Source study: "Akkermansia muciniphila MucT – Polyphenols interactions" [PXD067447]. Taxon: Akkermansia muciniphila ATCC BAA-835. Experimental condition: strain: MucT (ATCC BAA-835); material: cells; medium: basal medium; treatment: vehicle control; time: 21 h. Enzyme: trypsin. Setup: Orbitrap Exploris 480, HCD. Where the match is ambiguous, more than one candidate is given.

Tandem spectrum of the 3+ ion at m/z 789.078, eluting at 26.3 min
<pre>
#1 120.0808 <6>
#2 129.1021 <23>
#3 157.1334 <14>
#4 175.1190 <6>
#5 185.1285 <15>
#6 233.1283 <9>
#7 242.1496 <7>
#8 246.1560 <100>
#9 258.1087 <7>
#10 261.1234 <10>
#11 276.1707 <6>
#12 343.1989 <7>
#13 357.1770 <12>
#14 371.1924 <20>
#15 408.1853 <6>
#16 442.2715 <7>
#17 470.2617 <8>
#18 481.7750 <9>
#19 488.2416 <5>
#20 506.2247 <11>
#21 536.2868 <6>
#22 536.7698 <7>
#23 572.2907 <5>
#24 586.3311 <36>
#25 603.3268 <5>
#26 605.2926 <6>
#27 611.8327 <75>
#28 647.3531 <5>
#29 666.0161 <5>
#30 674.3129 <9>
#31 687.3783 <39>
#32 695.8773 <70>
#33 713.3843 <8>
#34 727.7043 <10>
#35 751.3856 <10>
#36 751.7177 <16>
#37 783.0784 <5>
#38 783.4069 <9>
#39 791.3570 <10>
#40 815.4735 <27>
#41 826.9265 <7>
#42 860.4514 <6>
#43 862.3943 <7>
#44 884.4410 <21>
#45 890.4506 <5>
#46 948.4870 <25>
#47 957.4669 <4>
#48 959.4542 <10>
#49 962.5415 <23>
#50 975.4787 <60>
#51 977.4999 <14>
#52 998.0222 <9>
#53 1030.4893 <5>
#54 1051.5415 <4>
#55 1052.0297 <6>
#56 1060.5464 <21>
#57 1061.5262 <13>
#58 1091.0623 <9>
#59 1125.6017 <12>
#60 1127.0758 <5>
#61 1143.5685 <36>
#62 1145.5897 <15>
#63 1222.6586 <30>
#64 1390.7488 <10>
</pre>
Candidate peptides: {"IAGEVKDFDPAPYFKTPKDAR": 0.99}
Monoisotopic mass: 2364.2114 Da
Intensity explained: 86%
Taxon: Akkermansia muciniphila
Precursor neutral mass: 2364.212 Da
What each peak is: 175.1190 y1+, 246.1560 y2+, 586.3311 y5+, 687.3783 y6+, 815.4735 y7+, 962.5415 y8+, 481.7750 y8++, 1125.6017 y9+, 1222.6586 y10+, 611.8327 y10++, 647.3531 y11++, 1390.7488 y12+, 695.8773 y12++, 826.9265 y14++, 884.4410 y15++, 948.4870 y16++, 998.0222 y17++, 1091.0623 y19++, 727.7043 y19+++, 751.3856 y20+++, 185.1285 b2+, 242.1496 b3+, 371.1924 b4+, 470.2617 b5+, 713.3843 b7+, 860.4514 b8+, 975.4787 b9+, 488.2416 b9++, 536.7698 b10++, 1143.5685 b11+, 572.2907 b11++, 890.4506 b16++, 1060.5464 b19++, 957.4669 b9-H2O+, 1051.5415 b19-H2O++, 1052.0297 b19-NH3++, 157.1334 a2+, 343.1989 a4+, 783.0784 precursor-H2O+++, 783.4069 precursor-NH3+++, 233.1283 int. PY-CO, 258.1087 int. AGE, 261.1234 int. PY, 276.1707 int. FK, 357.1770 int. AGEV, 506.2247 int. KDFD, 536.2868 int. PYFK, 120.0808 immonium F, 751.7177 y20+++ iso1